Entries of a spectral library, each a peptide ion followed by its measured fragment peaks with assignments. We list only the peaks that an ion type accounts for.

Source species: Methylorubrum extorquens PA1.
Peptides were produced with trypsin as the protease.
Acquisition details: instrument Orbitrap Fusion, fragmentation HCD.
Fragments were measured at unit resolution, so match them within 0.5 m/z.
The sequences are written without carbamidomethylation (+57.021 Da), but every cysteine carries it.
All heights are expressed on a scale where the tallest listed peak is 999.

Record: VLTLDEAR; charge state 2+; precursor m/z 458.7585
157.06	54	y1-H2O
158.09	57	y1-NH3
175.05	126	y1
185.14	955	a2
213.16	251	b2
229.11	94	y2-NH3
246.08	233	y2
357.34	54	y3-H2O
375.34	144	y3
376.17	52	y3 isotope
400.28	212	y7-H2O++
449.67	89	parent-H2O++
472.32	65	y4-H2O
490.24	312	y4
603.47	295	y5
604.51	57	y5 isotope
704.46	999	y6
705.47	360	y6 isotope
799.64	59	y7-H2O
817.59	70	y7
Confidence in the match: 99%

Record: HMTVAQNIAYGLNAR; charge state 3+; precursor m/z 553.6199
136.11	312	imm(Y)
270.67	305	b5++
391.67	332	b7++
448.20	331	b8++
469.27	349	b4
530.40	856	y5
540.45	241	b5
668.48	255	b6
693.42	879	y6
694.38	302	y6 isotope
764.52	999	y7
782.48	471	b7
Confidence in the match: 99%

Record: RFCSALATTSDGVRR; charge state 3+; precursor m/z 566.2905
175.12	162	y1
244.22	999	y4++
403.77	36	b7++
560.68	629	parent-H2O+++
622.52	59	b5
689.63	34	y6
735.60	96	b6
762.18	148	b14++ or y14-H2O++
771.23	179	y14++
806.62	56	b7
874.56	37	y8-NH3
1210.71	225	b11
1211.74	103	b11 isotope
Confidence in the match: 99%